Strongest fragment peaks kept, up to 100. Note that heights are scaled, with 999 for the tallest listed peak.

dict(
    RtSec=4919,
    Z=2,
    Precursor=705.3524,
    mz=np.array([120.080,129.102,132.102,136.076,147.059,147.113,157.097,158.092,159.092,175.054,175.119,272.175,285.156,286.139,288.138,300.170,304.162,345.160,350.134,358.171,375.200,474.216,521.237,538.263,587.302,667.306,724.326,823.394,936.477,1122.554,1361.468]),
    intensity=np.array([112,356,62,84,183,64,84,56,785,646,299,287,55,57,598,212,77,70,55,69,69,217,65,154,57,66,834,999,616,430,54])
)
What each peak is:
129.102 → int. VG-CO
136.076 → immonium Y
147.059 → a1
157.097 → int. VG
158.092 → y1-NH3
159.092 → immonium W
175.054 → b1
175.119 → y1
272.175 → int. IW-CO
286.139 → int. VGE
288.138 → b2
300.170 → int. IW
304.162 → y2
350.134 → int. GEY
358.171 → y3-NH3
375.200 → y3
474.216 → b3
521.237 → y4-NH3
538.263 → y4
587.302 → b4
667.306 → y5
724.326 → y6
823.394 → y7
936.477 → y8
1122.554 → y9
Best hit: (+43.01)-MIWIVGEYAER [probable]
Formula: C64H96N16O18S
Monoisotopic mass: 1408.6809 Da
Error: +6.6 ppm
Share of listed intensity explained: 95%

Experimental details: The analysed material came from Homo sapiens. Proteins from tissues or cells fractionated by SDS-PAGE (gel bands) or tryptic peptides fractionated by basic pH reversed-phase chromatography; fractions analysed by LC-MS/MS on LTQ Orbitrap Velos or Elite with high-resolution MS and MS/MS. Recorded for this sample: clinical group: histologically normal; time: adult; material: monocytes; extract: basic reversed-phase peptide fractionation; method: basic reversed-phase fractionation, LTQ Orbitrap Elite; fraction: 16. For these spectra the fragmentation method was HCD.